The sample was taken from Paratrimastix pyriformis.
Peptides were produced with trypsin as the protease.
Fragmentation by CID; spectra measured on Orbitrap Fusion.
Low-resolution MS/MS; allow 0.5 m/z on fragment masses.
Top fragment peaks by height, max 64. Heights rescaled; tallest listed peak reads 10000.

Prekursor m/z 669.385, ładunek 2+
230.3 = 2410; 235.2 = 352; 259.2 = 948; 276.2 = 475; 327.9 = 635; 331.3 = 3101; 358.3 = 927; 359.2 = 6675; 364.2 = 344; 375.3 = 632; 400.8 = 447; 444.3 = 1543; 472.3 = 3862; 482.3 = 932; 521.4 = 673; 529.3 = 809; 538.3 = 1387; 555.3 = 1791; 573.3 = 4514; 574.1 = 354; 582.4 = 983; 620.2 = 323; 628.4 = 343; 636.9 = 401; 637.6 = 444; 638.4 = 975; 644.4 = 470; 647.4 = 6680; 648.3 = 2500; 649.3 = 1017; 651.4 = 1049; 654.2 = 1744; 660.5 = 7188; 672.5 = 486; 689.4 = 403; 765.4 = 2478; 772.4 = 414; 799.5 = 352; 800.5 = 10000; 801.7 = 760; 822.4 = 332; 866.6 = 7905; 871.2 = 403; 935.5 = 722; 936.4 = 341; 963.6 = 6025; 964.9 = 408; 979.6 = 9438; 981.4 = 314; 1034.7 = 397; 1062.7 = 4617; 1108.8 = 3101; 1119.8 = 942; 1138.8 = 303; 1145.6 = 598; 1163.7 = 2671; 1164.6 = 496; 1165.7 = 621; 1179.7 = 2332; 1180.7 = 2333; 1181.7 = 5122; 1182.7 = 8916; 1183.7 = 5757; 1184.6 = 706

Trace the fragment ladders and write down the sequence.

For precursor m/z 669.385 and charge 2+: neutral mass 1336.755 Da.

The y series is read from the C-terminus and starts from water plus a proton (19.018):
y2 276.2: +257.2 = possibly A + W, or C(+57.02) + P, or E + Q, or R + T
y3 375.3: +99.1 = V
y4 538.3: +163.0 = Y
y6 765.4: +227.1 = possibly A + R, or L/I + N, or Q + V
y7 866.6: +101.2 = T
y8 979.6: +113.0 = L/I
What remains between the final y ion and the whole peptide (MH+)? 358.2 = E with the terminal +229.16

b series, read from the N-terminus, beginning at a proton (1.007):
b1 359.2: +358.2 = E with the terminal +229.16
b2 472.3: +113.1 = L/I
b3 573.3: +101.0 = T
b4 672.5: +99.2 = V
b5 800.5: +128.0 = Q
b6 963.6: +163.1 = Y
b7 1062.7: +99.1 = V
b8 1163.7: +101.0 = T
Mass difference, last b ion to MH+ minus H2O: 156.1 = R

Result: (+229.16)-EITVQYVTR, 1336.755 Da (calculated). The ladders do not distinguish L from I.

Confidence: near certain, 99%
Assignments:
259.2 y2-NH3
276.2 y2
331.3 a1
358.3 y3-NH3
359.2 b1
375.3 y3
444.3 a2
472.3 b2
538.3 y4
555.3 b3-H2O
573.3 b3
644.4 a4
660.5 precursor-H2O++
672.5 b4
765.4 y6
772.4 a5
800.5 b5
866.6 y7
935.5 a6
963.6 b6
979.6 y8
1034.7 a7
1062.7 b7
1145.6 b8-H2O
1163.7 b8
1164.6 b8 iso1